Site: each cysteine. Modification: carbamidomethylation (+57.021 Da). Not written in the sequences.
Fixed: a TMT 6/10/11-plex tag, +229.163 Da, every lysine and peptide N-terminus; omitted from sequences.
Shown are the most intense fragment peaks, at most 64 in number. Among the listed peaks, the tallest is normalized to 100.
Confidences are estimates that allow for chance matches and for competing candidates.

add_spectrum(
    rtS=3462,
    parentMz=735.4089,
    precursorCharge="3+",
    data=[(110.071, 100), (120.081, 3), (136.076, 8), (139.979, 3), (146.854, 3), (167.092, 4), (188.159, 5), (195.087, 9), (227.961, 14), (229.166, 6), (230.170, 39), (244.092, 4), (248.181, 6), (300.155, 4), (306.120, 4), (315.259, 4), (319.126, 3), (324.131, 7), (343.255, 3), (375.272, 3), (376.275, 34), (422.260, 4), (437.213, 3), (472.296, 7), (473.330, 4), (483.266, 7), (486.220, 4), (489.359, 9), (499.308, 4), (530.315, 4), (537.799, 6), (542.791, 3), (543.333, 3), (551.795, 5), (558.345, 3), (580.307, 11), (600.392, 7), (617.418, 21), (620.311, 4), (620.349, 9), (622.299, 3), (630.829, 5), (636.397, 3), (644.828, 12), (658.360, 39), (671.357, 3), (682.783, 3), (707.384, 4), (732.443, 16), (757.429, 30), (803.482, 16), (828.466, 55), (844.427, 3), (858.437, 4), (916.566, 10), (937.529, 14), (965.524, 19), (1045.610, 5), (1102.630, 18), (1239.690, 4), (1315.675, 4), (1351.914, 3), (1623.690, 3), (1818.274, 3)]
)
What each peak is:
376.275,y1 +K
489.359,y2 +L
617.418,y3 +Q
732.443,y4 +D
803.482,y5 +A
916.566,y6 +L
1045.610,y7 +E
1102.630,y8 +G
1239.690,y9 +H
620.349,y9++
343.255,b1 +L
472.296,b2 +E
543.333,b3 +A
658.360,b4 +D
757.429,b5 +V
828.466,b6 +A
965.524,b7 +H
483.266,b7++
551.795,b8++ +H
580.307,b9++ +G
644.828,b10++ +E
858.437,b14++
600.392,y3-NH3
542.791,b8-H2O++
315.259,a1
937.529,a7
167.092,int HG-CO
195.087,int HG
244.092,int DQ
300.155,int GEL
306.120,int HGE-H2O
324.131,int HGE
437.213,int HGEL
110.071,Imm-H
230.170,cleaved tag
Best match: LEADVAHHGELADQLK
Estimated confidence: 99%
Theoretical neutral mass: 2203.2003 Da; Error: +2.1 ppm; Matched intensity: 81%; Bond coverage: 15 of 15; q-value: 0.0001; Stretches of unproven order: none

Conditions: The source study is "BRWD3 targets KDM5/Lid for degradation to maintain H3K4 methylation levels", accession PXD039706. The material is from Drosophila melanogaster. Sample conditions: material: embryos; time: 18-24 h after egg laying; extract: anti-HA immunoprecipitation; mixed conditions: BRWD3-HA IP and Oregon-R control IP, 3 replicates each. Enzyme used for proteolysis: trypsin. Spectra were recorded on Orbitrap Fusion using HCD fragmentation.